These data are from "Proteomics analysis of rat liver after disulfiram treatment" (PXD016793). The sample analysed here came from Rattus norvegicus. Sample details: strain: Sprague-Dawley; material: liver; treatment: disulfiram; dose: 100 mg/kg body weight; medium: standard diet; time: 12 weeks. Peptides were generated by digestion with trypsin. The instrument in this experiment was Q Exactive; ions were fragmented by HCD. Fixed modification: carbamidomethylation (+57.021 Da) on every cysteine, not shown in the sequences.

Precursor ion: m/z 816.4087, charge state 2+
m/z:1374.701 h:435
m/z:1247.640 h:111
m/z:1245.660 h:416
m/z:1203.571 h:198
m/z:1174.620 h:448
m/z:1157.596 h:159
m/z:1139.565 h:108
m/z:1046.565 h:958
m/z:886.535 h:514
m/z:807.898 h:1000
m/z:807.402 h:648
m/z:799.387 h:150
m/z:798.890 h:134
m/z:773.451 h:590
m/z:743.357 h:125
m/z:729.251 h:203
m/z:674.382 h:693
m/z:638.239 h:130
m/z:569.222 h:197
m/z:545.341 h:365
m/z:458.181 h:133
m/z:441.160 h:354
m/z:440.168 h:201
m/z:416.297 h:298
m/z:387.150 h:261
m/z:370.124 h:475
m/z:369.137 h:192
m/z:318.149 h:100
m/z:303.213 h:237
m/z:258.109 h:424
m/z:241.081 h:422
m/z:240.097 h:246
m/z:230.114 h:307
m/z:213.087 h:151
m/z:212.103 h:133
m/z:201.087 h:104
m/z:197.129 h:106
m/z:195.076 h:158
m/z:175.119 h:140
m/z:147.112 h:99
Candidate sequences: {"QEEAQCLVEELRK": "almost certain, 99%"}
Modified residues: only the fixed ones
Molecular formula: C67H114N20O25S
Theoretical neutral mass: 1630.7985 Da
Matched intensity: 84%
Measured neutral mass: 1630.803 Da
Peptide ends: one end was not made by the enzyme
Order not shown by the fragments: Q1-E2
Marked peaks:
147.112,y1 +K
303.213,y2 +R
416.297,y3 +L
545.341,y4 +E
674.382,y5 +E
773.451,y6 +V
886.535,y7 +L
1046.565,y8 +C
1174.620,y9 +Q
1245.660,y10 +A
1374.701,y11 +E
258.109,b2 +QE
387.150,b3 +E
743.357,b12++
1157.596,y9-NH3
240.097,b2-H2O
241.081,b2-NH3
369.137,b3-H2O
370.124,b3-NH3
441.160,b4-NH3
569.222,b5-NH3
729.251,b6-NH3
230.114,a2
807.402,precursor-H2O++
807.898,precursor-NH3++
201.087,int EA